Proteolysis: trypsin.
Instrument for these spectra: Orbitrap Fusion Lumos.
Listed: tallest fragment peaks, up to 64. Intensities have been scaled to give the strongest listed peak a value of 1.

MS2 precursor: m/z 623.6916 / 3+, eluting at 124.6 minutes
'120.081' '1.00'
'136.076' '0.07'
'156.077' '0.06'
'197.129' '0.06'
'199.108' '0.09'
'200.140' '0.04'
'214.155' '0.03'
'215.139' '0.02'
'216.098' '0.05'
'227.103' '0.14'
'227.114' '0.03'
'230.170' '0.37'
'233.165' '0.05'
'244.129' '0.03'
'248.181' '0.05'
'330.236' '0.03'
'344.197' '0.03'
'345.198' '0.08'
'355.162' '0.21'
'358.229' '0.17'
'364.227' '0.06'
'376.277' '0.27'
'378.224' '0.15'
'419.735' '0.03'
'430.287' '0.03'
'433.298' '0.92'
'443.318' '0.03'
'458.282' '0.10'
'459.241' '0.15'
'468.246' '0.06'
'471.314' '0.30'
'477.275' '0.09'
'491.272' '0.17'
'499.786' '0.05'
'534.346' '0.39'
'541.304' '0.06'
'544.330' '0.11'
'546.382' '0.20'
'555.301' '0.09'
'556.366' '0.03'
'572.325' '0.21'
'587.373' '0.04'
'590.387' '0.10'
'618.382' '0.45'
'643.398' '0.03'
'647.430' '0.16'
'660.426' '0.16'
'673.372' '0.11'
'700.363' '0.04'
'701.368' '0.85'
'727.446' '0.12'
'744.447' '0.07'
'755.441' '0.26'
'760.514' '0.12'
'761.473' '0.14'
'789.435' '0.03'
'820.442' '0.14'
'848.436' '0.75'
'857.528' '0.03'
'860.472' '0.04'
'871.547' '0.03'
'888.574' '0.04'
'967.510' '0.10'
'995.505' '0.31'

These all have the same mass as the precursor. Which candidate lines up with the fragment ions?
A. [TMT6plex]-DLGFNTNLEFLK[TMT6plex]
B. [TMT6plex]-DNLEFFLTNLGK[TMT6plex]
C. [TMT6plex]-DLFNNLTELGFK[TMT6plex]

Best fit: B

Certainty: 99%
Fragment assignments: imm. F 120.081 | y2 433.298 | b4 701.368 | b5 848.436 | tag ion 230.170 | b6 995.505 | y1 376.277 | b3 572.325 | y3 546.382 | y4 660.426 | b2 459.241 | a5 820.442 | y5 761.473 | a3 544.330 | a4 673.372 | a6 967.510 | b3-17 555.301 | b1 345.198 | y5-17 744.447 | int LT-18 197.129 | int TN 216.098 | y4-17 643.398 | y6-17 857.528 | int LT 215.139
Probable second peptide in the scan: [TMT6plex]-QLFHPEQLITGK[TMT6plex] (3+), giving b2 471.314 | y3 534.346 | b3 618.382 | y4 647.430 | b4 755.441 | y5 760.514 | y6 888.574